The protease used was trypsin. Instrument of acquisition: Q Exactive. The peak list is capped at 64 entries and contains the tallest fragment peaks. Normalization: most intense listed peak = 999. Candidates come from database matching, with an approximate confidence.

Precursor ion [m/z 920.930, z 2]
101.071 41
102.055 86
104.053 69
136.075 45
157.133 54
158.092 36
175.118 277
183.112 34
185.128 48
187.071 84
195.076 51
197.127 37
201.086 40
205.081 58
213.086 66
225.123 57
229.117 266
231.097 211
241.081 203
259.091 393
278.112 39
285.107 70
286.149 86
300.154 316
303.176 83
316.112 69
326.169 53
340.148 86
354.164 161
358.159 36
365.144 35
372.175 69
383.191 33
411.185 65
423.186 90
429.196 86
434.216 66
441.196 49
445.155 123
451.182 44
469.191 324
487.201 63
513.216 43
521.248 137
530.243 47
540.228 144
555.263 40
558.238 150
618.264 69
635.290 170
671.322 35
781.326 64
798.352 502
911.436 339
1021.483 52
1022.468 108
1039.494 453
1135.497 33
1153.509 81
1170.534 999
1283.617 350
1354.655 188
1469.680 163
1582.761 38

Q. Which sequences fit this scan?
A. EELDAIMQIYNSMQR
How sure: 99%

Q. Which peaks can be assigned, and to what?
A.
101.071 → imm Q
102.055 → a1
104.053 → imm M
136.075 → imm Y
157.133 → AI-CO internal
158.092 → y1-NH3
175.118 → y1
185.128 → AI internal
187.071 → DA internal
229.117 → LD internal
231.097 → a2
241.081 → b2-H2O
259.091 → b2
278.112 → YN internal
286.149 → y2-NH3
300.154 → LDA internal
303.176 → y2
340.148 → ELD-H2O internal
354.164 → b3-H2O
358.159 → ELD internal
365.144 → YNS internal
372.175 → b3
429.196 → ELDA internal
434.216 → y3
469.191 → b4-H2O
487.201 → b4
521.248 → y4
530.243 → a5
540.228 → b5-H2O
558.238 → b5
618.264 → y5-NH3
635.290 → y5
671.322 → b6
781.326 → y6-NH3
798.352 → y6
911.436 → y7
1021.483 → y8-H2O
1022.468 → y8-NH3
1039.494 → y8
1153.509 → y9-NH3
1170.534 → y9
1283.617 → y10
1354.655 → y11
1469.680 → y12
1582.761 → y13

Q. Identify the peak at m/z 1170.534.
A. Peak m/z 1170.534 -> y9: the last 9 residues (MQIYNSMQR), charge 1+.

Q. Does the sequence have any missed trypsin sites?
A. No.